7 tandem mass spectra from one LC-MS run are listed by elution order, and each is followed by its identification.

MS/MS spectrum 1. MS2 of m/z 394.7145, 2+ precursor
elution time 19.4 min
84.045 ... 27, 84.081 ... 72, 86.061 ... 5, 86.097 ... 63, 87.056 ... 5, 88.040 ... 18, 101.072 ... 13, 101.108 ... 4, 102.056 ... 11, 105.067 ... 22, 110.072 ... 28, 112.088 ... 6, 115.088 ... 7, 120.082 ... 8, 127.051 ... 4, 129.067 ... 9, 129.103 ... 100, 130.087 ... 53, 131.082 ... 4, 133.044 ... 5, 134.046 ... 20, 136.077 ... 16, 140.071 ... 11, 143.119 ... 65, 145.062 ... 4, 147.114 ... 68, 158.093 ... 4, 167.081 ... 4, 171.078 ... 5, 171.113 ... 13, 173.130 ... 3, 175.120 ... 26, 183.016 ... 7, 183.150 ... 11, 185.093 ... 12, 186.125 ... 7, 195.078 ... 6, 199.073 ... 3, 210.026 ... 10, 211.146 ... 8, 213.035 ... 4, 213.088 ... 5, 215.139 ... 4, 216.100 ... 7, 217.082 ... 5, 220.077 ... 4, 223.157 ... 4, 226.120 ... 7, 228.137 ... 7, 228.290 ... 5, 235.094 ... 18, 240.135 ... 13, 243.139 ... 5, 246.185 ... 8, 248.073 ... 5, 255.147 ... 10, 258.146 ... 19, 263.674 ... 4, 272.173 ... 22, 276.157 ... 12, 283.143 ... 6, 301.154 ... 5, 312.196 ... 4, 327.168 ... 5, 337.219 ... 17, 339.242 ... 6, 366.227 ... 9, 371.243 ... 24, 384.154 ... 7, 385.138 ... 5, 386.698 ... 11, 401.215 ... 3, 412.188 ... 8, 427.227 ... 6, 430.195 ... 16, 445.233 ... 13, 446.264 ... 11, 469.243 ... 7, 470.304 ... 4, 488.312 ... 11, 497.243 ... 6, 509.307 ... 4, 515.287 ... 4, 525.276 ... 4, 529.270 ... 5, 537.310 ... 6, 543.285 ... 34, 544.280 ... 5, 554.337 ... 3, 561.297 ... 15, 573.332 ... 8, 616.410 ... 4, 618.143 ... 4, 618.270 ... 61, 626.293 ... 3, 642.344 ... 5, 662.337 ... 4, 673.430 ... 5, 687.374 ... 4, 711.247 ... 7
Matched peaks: {"y(1) +D": 134.046, "y(2) +T": 235.094, "y(4) +PI": 445.233, "y(5) +K": 573.332, "y(6) +N": 687.374, "b(2) +TN": 216.100, "b(5) +KPI": 554.337, "y(2)-H2O": 217.082, "y(4)-H2O": 427.227, "b(2)-NH3": 199.073, "b(3)-NH3": 327.168, "b(5)-NH3": 537.310, "imm K-NH3": 84.081, "imm L/I": 86.097, "imm N": 87.056, "imm D": 88.040, "imm K": 101.108}
Possible sequences:
1. TNKPITD (prob. 0.90)
Mods: none
Chemical formula: C33H57N9O13
From protein: carnitine O-palmitoyltransferase (101737109, A0A8R2AIX3)
Protein's organism: Bombyx mori
Measured neutral mass: 787.414 Da
Probably co-isolated: DGKEIVK (2+), giving y(1) 147.114, y(2) 246.185, b(3) 301.154, b(4) 430.195, y(4) 488.312, b(5) 543.285, y(5) 616.410, y(6) 673.430

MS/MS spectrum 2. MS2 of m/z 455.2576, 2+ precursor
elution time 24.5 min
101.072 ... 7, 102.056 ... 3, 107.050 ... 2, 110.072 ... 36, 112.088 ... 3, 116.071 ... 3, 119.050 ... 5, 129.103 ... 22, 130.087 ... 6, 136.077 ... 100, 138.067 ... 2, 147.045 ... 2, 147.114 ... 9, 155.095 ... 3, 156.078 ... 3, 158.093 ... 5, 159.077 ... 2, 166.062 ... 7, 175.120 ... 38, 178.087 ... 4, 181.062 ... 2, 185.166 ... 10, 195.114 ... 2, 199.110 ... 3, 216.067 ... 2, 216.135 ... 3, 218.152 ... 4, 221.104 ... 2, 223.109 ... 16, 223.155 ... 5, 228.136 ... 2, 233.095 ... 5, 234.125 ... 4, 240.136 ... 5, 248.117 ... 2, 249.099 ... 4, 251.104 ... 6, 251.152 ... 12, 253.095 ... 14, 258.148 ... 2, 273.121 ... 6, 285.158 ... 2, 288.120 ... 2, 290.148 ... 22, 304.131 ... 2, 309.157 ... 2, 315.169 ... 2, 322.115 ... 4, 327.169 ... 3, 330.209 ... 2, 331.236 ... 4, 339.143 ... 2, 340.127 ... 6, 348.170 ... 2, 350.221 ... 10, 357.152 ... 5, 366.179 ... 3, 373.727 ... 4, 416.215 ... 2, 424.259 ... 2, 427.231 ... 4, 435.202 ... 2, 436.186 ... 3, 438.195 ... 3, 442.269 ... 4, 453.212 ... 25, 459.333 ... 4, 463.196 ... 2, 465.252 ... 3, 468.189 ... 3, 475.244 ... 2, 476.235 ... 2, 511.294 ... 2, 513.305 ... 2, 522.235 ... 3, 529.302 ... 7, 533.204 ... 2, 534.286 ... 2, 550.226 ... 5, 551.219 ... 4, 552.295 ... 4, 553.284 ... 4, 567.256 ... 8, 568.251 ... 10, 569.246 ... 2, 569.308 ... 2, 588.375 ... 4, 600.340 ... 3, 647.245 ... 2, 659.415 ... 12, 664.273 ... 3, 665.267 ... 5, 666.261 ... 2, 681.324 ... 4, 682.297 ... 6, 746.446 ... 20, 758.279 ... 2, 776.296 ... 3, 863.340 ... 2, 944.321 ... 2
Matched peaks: {"y(1) +K": 147.114, "y(2) +A": 218.152, "y(3) +I": 331.236, "y(4) +K": 459.333, "y(5) +E": 588.375, "y(6) +A": 659.415, "y(6)++": 330.209, "y(7) +S": 746.446, "y(7)++": 373.727, "b(2) +YS": 251.104, "b(5)++ +AEK": 290.148, "y(1)-H2O": 129.103, "y(1)-NH3": 130.087, "b(2)-H2O": 233.095, "b(3)-H2O": 304.131, "a(2)": 223.109, "SAE internal": 288.120, "SAEK internal": 416.215, "AEKI internal": 442.269, "imm E": 102.056, "imm Y": 136.077}
Possible sequences:
1. YSAEKIAK (prob. 0.99)
Mods: none
Chemical formula: C41H68N10O13
Measured neutral mass: 908.501 Da
Probably co-isolated: VIHDSQNNYDR (3+), giving y(1) 175.120, b(3) 350.221, y(3) 453.212, b(4) 465.252, y(4) 567.256

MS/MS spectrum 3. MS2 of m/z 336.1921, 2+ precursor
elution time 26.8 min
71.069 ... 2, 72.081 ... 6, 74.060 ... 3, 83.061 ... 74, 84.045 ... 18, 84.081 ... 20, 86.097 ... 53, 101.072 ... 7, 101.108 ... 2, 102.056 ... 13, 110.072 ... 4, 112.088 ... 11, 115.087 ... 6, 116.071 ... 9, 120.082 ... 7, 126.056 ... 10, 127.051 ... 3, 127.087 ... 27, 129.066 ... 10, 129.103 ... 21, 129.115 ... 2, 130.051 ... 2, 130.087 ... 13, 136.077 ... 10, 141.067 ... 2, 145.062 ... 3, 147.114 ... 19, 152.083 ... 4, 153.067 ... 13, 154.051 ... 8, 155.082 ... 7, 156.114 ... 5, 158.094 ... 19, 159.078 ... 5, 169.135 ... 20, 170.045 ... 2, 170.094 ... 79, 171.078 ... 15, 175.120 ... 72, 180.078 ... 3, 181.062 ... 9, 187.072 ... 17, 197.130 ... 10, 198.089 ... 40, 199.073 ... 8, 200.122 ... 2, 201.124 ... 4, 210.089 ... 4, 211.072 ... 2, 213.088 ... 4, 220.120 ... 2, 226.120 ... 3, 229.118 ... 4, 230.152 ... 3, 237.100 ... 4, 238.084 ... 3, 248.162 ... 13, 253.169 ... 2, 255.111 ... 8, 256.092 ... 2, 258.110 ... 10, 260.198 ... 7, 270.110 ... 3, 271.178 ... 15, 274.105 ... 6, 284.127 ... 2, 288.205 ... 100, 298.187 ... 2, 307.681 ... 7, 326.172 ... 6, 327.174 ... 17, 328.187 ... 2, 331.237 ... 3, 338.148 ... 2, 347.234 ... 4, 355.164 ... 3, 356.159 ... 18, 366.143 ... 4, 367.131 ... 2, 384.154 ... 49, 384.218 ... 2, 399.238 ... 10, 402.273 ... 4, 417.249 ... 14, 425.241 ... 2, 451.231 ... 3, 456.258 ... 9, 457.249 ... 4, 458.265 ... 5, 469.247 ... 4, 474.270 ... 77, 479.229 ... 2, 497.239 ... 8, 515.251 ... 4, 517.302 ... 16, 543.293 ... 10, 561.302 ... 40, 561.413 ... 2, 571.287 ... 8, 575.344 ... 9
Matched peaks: {"y(1) +K": 147.114, "y(2) +L": 260.198, "y(3) +A": 331.237, "y(4) +A": 402.273, "y(5) +D": 517.302, "y(6)++ +P": 307.681, "b(2) +GP": 155.082, "b(3) +D": 270.110, "y(1)-H2O": 129.103, "y(1)-NH3": 130.087, "a(2)": 127.087, "imm K-NH3": 84.081, "imm L/I": 86.097, "imm K": 101.108}
Possible sequences:
1. GPDAALK (prob. 0.90)
Mods: none
Chemical formula: C29H50N8O10
From protein: AAA+ ATPase domain-containing protein (A0A8R2DKH8)
Protein's organism: Bombyx mori
Measured neutral mass: 670.370 Da

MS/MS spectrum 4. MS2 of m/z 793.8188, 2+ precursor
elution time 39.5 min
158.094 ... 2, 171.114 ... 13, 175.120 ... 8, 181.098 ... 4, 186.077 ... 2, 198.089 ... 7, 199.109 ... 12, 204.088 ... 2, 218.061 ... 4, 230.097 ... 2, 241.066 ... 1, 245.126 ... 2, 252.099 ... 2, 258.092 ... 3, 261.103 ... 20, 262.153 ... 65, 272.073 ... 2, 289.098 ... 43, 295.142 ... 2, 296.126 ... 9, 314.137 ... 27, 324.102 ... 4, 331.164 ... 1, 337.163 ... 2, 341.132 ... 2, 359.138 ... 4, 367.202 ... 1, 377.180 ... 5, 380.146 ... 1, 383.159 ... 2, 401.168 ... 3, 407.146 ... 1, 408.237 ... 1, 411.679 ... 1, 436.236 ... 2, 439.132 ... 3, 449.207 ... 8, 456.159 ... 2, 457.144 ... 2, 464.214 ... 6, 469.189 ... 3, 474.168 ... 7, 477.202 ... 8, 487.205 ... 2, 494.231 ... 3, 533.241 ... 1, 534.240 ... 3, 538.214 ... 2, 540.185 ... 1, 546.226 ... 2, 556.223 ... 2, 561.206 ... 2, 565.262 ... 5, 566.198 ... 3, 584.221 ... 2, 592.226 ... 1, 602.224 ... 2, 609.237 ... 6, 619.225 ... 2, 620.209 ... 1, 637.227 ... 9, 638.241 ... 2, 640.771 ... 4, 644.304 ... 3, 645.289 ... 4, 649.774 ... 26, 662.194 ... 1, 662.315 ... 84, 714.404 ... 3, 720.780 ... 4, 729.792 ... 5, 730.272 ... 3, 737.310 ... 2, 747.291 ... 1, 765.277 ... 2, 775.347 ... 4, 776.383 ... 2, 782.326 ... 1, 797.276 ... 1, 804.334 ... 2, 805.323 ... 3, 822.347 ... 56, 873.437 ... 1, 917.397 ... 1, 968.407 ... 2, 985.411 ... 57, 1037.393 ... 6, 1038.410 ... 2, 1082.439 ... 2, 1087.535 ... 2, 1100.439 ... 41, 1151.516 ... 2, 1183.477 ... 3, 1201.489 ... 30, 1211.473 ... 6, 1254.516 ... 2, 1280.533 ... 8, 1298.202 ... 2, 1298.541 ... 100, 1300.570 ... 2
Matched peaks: {"y(1) +R": 175.120, "y(2) +S": 262.153, "y(3) +D": 377.180, "y(4) +S": 464.214, "y(5) +T": 565.262, "y(6) +P": 662.315, "y(7) +C[+57.0215]": 822.347, "y(7)++": 411.679, "y(8) +Y": 985.411, "y(9) +D": 1100.439, "y(10) +T": 1201.489, "y(11) +P": 1298.541, "y(11)++": 649.774, "y(12)++ +C[+57.0215]": 729.792, "b(3) +AGC[+57.0215]": 289.098, "b(5) +PT": 487.205, "b(6) +D": 602.224, "y(1)-NH3": 158.094, "y(2)-NH3": 245.126, "y(6)-H2O": 644.304, "y(6)-NH3": 645.289, "y(7)-H2O": 804.334, "y(7)-NH3": 805.323, "y(10)-H2O": 1183.477, "y(11)-H2O": 1280.533, "y(11)-H2O++": 640.771, "y(12)-H2O++": 720.780, "b(5)-H2O": 469.189, "b(6)-H2O": 584.221, "a(3)": 261.103, "PT-CO internal": 171.114, "PT-H2O internal": 181.098, "PT internal": 199.109, "GC[+57.0215] internal": 218.061, "C[+57.0215]P-CO internal": 230.097, "C[+57.0215]P internal": 258.092, "PTD-H2O internal": 296.126, "PTD internal": 314.137, "YC[+57.0215] internal": 324.102, "C[+57.0215]PT-H2O internal": 341.132, "C[+57.0215]PT internal": 359.138, "TDY internal": 380.146, "PTSD internal": 401.168, "DYC[+57.0215] internal": 439.132, "C[+57.0215]PTD internal": 474.168, "PTDY internal": 477.202}
Possible sequences:
1. AGC[+57.0215]PTDYC[+57.0215]PTSDSR (prob. 0.99)
Mods: carbamidomethylation on C3 and carbamidomethylation on C8
Chemical formula: C62H95N19O26S2
Measured neutral mass: 1585.623 Da

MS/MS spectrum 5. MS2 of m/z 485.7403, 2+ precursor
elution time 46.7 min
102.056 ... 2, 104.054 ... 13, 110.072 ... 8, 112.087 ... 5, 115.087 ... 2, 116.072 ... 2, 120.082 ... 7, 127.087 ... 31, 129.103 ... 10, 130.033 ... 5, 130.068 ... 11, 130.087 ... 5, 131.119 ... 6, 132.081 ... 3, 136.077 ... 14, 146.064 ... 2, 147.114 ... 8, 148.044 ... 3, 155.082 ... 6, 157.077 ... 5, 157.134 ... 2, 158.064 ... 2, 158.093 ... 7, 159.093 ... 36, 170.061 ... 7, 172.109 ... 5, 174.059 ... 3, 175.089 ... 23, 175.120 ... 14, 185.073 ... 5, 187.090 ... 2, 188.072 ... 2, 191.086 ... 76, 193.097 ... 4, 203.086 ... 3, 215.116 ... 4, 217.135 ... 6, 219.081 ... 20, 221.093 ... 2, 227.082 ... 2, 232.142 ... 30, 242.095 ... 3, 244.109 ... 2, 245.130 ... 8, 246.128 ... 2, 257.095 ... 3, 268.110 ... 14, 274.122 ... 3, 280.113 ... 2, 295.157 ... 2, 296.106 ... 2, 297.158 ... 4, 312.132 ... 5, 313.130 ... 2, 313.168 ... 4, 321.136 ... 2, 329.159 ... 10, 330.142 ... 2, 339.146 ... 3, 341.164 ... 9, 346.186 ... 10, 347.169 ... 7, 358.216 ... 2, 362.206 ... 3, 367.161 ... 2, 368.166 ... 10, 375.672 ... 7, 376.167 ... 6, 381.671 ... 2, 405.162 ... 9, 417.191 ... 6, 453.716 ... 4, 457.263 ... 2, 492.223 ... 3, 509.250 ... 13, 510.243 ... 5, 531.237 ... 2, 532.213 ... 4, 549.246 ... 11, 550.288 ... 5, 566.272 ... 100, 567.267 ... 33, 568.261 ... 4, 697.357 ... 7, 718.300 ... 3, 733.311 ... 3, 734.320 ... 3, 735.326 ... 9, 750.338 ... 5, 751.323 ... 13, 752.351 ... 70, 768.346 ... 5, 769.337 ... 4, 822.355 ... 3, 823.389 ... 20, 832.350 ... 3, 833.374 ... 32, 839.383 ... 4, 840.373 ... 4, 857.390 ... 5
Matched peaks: {"y(1) +K": 147.114, "y(3) +NT": 362.206, "y(5) +ST": 550.288, "y(6) +F": 697.357, "y(7) +C[+57.0215]": 857.390, "b(2) +IC[+57.0215]": 274.122, "y(1)-H2O": 129.103, "y(1)-NH3": 130.087, "y(7)-H2O": 839.383, "a(2)": 246.128, "imm F": 120.082}
Possible sequences:
1. IC[+57.0215]FSTNTK (prob. 0.90)
Mods: carbamidomethylation on C2
Chemical formula: C41H67N11O14S
Measured neutral mass: 969.466 Da

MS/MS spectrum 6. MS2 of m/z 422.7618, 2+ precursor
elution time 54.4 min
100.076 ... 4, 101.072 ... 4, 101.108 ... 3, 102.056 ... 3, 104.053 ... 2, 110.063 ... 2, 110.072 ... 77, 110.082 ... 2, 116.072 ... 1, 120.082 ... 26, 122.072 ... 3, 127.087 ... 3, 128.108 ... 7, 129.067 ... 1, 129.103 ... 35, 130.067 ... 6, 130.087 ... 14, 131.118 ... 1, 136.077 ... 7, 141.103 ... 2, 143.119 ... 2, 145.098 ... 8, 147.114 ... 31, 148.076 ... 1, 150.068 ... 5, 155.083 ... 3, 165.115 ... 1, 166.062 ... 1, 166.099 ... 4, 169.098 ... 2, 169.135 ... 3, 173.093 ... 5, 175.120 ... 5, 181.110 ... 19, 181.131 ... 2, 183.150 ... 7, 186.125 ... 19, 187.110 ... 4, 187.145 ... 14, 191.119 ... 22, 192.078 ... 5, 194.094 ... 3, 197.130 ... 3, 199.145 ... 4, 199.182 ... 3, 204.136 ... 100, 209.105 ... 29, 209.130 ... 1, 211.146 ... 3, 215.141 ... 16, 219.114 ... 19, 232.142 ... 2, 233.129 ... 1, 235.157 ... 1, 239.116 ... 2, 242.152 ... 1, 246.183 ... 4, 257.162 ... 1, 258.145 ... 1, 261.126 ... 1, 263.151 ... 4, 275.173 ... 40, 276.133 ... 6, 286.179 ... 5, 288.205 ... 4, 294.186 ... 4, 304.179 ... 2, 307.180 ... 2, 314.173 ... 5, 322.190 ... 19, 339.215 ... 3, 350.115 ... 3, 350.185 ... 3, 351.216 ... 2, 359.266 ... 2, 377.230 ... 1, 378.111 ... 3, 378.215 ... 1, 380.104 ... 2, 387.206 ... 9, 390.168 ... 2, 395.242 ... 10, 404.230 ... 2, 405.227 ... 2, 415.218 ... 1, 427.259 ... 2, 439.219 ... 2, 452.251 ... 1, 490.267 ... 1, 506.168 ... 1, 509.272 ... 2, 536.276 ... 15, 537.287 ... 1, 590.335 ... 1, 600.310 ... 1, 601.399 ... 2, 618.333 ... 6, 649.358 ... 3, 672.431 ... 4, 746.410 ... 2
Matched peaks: {"y(1) +K": 147.114, "y(2) +V": 246.183, "y(3) +L": 359.266, "y(5) +EL": 601.399, "y(6) +A": 672.431, "b(2) +AT": 173.093, "y(1)-H2O": 129.103, "y(1)-NH3": 130.087, "b(2)-H2O": 155.083, "a(2)": 145.098, "imm K": 101.108, "imm E": 102.056}
Possible sequences:
1. ATAELLVK (prob. 0.90)
Mods: none
Chemical formula: C38H69N9O12
From protein: 3-hydroxyacyl-CoA dehydrogenase type-2 (732961, Q1HPX9)
Protein's organism: Bombyx mori
Measured neutral mass: 843.509 Da

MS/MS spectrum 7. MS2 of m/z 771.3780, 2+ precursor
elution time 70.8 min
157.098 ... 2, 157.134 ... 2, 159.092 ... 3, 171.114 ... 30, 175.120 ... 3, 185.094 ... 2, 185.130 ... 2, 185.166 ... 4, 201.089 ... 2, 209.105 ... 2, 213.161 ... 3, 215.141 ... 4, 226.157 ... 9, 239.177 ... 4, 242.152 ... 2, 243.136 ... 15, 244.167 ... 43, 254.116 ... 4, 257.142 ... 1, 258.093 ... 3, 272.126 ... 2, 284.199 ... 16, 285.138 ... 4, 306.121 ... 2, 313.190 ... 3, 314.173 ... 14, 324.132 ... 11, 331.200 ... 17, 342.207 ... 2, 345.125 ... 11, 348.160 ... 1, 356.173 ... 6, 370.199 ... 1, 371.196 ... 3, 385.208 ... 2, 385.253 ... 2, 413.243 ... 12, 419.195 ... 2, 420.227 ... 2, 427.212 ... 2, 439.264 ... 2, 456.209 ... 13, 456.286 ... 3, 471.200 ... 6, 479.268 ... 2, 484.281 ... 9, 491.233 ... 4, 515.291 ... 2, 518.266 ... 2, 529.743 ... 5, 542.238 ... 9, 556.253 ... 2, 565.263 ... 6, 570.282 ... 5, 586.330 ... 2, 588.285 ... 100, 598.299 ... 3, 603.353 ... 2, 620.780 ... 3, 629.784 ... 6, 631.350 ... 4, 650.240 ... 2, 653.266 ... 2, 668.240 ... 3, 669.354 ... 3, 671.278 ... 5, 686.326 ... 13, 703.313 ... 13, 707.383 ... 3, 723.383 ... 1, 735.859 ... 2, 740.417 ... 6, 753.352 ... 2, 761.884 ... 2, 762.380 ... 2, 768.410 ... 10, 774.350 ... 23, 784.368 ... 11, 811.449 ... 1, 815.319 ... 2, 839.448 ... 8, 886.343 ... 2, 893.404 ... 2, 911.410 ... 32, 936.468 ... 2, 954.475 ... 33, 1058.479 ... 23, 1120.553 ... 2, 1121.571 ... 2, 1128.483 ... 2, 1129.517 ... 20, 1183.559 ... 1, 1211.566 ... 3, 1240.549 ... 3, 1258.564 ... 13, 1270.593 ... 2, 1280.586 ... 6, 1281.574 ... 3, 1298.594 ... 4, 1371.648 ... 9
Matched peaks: {"y(1) +R": 175.120, "y(10)": 1129.517, "y(10)++": 565.263, "y(13)++ +IDL": 735.859, "b(2) +AI": 185.130, "b(4) +DL": 413.243, "b(6) +YF": 723.383, "y(10)-H2O++": 556.253, "a(2)": 157.134, "prec-H2O++": 762.380}
Possible sequences:
1. AIDLYFTAGSAPC[+57.0215]R (prob. 0.85)
2. anything else (prob. 0.15)
Mods: carbamidomethylation on C13
Chemical formula: C68H104N18O21S
Measured neutral mass: 1540.741 Da

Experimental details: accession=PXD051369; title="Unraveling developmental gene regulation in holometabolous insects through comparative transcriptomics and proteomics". The sample was taken from Bombyx mori. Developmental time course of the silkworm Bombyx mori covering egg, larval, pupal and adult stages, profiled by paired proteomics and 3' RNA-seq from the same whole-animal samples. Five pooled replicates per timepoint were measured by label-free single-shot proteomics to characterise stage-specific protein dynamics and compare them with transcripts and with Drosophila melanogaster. Sample conditions: material: whole animal; time: egg, freshly laid (white); stage: egg. Proteolytic enzyme: trypsin. The instrument was Orbitrap Exploris 480, and the fragmentation method was HCD.